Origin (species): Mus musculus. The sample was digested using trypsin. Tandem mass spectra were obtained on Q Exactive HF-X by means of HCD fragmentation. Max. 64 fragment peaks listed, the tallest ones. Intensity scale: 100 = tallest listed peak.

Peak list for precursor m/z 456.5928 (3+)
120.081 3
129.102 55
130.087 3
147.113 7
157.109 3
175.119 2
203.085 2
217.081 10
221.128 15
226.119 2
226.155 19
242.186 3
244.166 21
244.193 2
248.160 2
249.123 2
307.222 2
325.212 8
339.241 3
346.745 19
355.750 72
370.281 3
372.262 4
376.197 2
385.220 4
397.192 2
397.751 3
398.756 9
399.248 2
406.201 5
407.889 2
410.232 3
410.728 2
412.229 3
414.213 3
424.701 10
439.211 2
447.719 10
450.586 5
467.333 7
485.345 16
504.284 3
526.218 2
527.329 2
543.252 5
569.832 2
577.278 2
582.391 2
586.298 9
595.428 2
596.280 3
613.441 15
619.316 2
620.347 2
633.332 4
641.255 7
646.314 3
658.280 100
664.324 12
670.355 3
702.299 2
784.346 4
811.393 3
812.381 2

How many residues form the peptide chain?
11 residues.

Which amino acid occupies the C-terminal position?
Residue: lysine (K).

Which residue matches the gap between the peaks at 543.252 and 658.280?
The gap comes to 115.028. The residue that fits is aspartate (D), residue mass 115.027.

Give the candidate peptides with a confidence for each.
1. RQEEDPKIKPK (0.99)

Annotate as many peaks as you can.
y1-H2O 129.102, y1-NH3 130.087, y1 147.113, y2-H2O 226.155, internal-KI 242.186, y2 244.166, y5^2 307.222, internal-PKI 339.241, y6^2 355.750, internal-KIK 370.281, y3 372.262, b3 414.213, precursor-H2O^3 450.586, y4-H2O 467.333, y4 485.345, b4 543.252, y5 613.441, b5-NH3 641.255, b5 658.280

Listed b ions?
b3, b4 and b5.

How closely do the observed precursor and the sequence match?
m/z (calc) = 456.5929; error = -0.2 ppm.

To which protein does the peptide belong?
ATP-dependent RNA helicase DHX29 (Dhx29, Q6PGC1), residues 207 to 217.